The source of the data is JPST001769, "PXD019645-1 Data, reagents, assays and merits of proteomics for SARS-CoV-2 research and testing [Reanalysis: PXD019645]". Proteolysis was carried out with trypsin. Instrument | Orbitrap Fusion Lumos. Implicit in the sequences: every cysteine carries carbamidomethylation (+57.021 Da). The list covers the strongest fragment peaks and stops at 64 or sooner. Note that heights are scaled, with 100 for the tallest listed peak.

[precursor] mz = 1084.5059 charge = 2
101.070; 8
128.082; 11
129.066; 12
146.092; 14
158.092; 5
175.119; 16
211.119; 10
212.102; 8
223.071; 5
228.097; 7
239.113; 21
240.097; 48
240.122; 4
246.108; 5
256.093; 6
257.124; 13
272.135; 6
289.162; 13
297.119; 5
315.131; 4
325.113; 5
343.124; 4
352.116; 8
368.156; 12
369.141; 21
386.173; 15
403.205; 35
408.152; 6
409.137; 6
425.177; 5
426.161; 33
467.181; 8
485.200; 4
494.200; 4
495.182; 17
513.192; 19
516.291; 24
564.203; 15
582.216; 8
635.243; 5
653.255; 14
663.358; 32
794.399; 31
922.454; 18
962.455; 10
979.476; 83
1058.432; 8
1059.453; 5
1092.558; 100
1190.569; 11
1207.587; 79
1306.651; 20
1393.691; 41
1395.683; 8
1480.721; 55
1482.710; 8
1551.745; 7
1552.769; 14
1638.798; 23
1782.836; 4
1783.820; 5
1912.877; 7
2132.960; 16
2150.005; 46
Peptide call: QQEGSSASSVDLGQMFINNR
Probability: 99%
PTMs: none
Backbone bonds with an ion: 17 of 19
What each peak is: 175.119: y_1+, 289.162: y_2+, 403.205: y_3+, 516.291: y_4+, 663.358: y_5+, 794.399: y_6+, 922.454: y_7+, 979.476: y_8+, 1092.558: y_9+, 1207.587: y_10+, 1306.651: y_11+, 1393.691: y_12+, 1480.721: y_13+, 1551.745: y_14+, 1638.798: y_15+, 1782.836: y_17+, 257.124: b_2+, 386.173: b_3+, 158.092: y_1-NH3+, 272.135: y_2-NH3+, 962.455: y_8-NH3+, 1190.569: y_10-NH3+, 239.113: b_2-H2O+, 240.097: b_2-NH3+, 368.156: b_3-H2O+, 369.141: b_3-NH3+, 425.177: b_4-H2O+, 426.161: b_4-NH3+, 513.192: b_5-NH3+, 1058.432: b_11-H2O+, 101.070: a_1+, 228.097: int. SSA-H2O, 246.108: int. SSA, 297.119: int. QEG-H2O, 315.131: int. QEG